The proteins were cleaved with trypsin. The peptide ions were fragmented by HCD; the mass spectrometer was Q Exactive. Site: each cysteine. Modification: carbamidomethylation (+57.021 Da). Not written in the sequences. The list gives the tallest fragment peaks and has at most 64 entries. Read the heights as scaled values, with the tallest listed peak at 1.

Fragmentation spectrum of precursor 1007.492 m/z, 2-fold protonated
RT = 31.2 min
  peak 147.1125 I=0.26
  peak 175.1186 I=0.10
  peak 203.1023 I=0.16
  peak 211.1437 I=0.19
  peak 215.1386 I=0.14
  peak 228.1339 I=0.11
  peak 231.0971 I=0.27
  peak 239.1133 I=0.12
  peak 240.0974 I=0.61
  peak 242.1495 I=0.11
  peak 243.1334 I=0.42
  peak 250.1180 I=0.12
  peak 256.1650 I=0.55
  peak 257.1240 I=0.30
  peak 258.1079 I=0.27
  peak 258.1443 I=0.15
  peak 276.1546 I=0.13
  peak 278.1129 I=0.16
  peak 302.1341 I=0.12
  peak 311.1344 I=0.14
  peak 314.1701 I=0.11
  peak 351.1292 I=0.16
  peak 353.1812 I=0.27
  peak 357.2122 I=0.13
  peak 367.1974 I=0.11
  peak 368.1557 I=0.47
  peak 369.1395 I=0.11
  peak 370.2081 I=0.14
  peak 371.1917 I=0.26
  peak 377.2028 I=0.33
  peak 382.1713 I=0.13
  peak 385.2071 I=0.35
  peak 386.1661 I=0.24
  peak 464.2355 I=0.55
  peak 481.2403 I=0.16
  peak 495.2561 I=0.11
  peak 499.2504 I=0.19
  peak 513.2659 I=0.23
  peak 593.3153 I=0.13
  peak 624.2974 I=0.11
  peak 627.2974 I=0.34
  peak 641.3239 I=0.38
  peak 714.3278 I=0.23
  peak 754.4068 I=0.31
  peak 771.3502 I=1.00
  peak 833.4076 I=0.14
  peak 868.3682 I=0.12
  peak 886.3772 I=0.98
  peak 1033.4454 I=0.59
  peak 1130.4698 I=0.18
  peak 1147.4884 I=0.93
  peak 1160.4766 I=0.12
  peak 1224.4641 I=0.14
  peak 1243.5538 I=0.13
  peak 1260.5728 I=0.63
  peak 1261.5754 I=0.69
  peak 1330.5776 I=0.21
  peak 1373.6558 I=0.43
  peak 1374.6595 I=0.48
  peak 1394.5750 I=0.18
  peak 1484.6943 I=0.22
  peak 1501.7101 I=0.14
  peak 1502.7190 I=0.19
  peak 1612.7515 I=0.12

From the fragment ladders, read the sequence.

Precursor m/z 1007.492, charge 2+, neutral mass 2012.969 Da.

y series, C-terminal end first, starting from the mass of water plus a proton (19.018):
y1 147.1125: +128.0947 = K
y2 276.1546: +129.0421 = E
y3 377.2028: +101.0482 = T
y4 464.2355: +87.0327 = S
y5 627.2974: +163.0619 = Y
y6 714.3278: +87.0304 = S
y7 771.3502: +57.0224 = G
y8 886.3772: +115.0270 = a gap consistent with D
y9 1033.4454: +147.0682 = F
y10 1147.4884: +114.0430 = N
y11 1260.5728: +113.0844 = L/I
y12 1373.6558: +113.0830 = L/I
y13 1501.7101: +128.0543 = Q
Delta mass, final y ion to intact peptide (MH+): 512.27 = a gap that this step does not resolve

b ladder as read from the N-terminus, with a proton (1.007) as the base:
b? 256.1650: +255.1577 = maybe R + V; order not shown
b? 385.2071: +129.0421 = E
b? 513.2659: +128.0588 = Q
b? 641.3239: +128.0580 = Q
b? 754.4068: +113.0829 = L/I

These singly charged ions give only part of the sequence: [255.1577 Da]EQQLLNF[115.0270 Da]GSYSTEK. L stands for leucine or isoleucine, which have the same mass.

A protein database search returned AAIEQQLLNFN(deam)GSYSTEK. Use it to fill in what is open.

Gap 255.1577 -> AAI (255.158)
Gap 115.0270 -> N(deam) (115.027)
Total: 2012.969 Da calculated, 2012.969 Da from the precursor.

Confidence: near certain, 99%
Marked peaks: 147.11 (y1) | 203.10 (int(TE-CO)) | 215.14 (int(IE-CO)) | 228.13 (int(LN)) | 231.10 (int(TE)) | 240.10 (int(EQ-H2O)) | 242.15 (int(QL)) | 243.13 (int(IE)) | 256.17 (b3) | 257.12 (int(QQ)) | 258.11 (int(EQ)) | 258.14 (y2-H2O) | 276.15 (y2) | 314.17 (int(AIE)) | 353.18 (int(IEQ-H2O)) | 357.21 (a4) | 367.20 (b4-H2O) | 368.16 (int(EQQ-H2O)) | 370.21 (int(QQL)) | 371.19 (int(IEQ)) | 377.20 (y3) | 385.21 (b4) | 386.17 (int(EQQ)) | 464.24 (y4) | 495.26 (b5-H2O) | 499.25 (int(IEQQ)) | 513.27 (b5) | 624.30 (b6-NH3) | 627.30 (y5) | 641.32 (b6) | 714.33 (y6) | 754.41 (b7) | 771.35 (y7) | 868.37 (y8-H2O) | 886.38 (y8) | 1033.45 (y9) | 1130.47 (y10-NH3) | 1147.49 (y10) | 1243.55 (y11-NH3) | 1260.57 (y11) | 1261.58 (y11 isotope) | 1373.66 (y12) | 1374.66 (y12 isotope) | 1484.69 (y13-NH3) | 1501.71 (y13) | 1502.72 (y13 isotope) | 1612.75 (y14-NH3)